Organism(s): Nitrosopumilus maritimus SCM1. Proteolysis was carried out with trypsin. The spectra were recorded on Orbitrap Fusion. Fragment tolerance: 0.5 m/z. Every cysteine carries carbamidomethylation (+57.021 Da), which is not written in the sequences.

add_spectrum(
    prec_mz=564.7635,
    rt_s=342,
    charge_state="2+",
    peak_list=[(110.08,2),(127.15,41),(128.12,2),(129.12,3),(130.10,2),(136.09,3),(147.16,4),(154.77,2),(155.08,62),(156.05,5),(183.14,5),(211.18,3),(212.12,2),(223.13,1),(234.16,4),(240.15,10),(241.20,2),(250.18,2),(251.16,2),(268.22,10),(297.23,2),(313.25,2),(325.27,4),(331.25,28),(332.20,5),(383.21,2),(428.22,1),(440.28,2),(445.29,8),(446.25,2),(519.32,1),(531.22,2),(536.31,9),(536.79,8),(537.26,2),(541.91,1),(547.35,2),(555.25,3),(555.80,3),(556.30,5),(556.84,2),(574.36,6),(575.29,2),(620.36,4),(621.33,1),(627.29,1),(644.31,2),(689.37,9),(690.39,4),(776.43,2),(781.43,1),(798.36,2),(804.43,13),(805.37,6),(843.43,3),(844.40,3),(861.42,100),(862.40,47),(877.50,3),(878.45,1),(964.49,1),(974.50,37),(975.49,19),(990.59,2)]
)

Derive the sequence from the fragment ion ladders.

The neutral mass is 1127.512 Da for the 2+ precursor at m/z 564.7635.

Take water plus a proton (19.018) as the start and read the y series from the C-terminus:
y1 147.16: +128.14 = K/Q
y2 234.16: +87.00 = S
y3 331.25: +97.09 = P
y4 445.29: +114.04 = N
y5 574.36: +129.07 = E
y6 689.37: +115.01 = D
y7 804.43: +115.06 = D
y8 861.42: +56.99 = G
y9 974.50: +113.08 = L/I
The whole peptide (MH+) lies 154.02 above the last y ion, matching a gap that fits G + P (order open)

b ions read from the N-terminal end; the starting point is a proton (1.007):
b2 155.08: +154.07 = a gap that fits G + P (order open)
b3 268.22: +113.14 = L/I
b4 325.27: +57.05 = G
b5 440.28: +115.01 = D
b6 555.25: +114.97 = D
b8 798.36: +243.11 = a gap that fits D + K/Q, or E + N, or G + W, or R + S (order open)
(MH+ - H2O) less the final b ion: 312.15 = a gap consistent with R + R

Together the steps give (154.07 Da)LGDDENPS(K/Q), with each open stretch written as its mass. Each L may be isoleucine.

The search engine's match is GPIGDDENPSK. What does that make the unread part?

GP weighs 154.074, for the gap of 154.07.
Calculated mass 1127.509 Da; observed 1127.512 Da.

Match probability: 99%
Assigned peaks: y1 +K at 147.16; y2 +S at 234.16; y3 +P at 331.25; y4 +N at 445.29; y5 +E at 574.36; y6 +D at 689.37; y7 +D at 804.43; y8 +G at 861.42; y9 +I at 974.50; y10²⁺ +P at 536.31; b2 +GP at 155.08; b3 +I at 268.22; b4 +G at 325.27; b5 +D at 440.28; b6 +D at 555.25; b8 +EN at 798.36; y1-H2O at 129.12; y3-H2O at 313.25; y8-H2O at 843.43; b3-H2O at 250.18; b9-H2O at 877.50; b10-H2O at 964.49; a2 at 127.15; a3 at 240.15; prec-H2O²⁺ at 555.80; y4 isotope at 446.25; y5 isotope at 575.29; y6 isotope at 690.39; y7 isotope at 805.37; y8 isotope at 862.40; y9 isotope at 975.49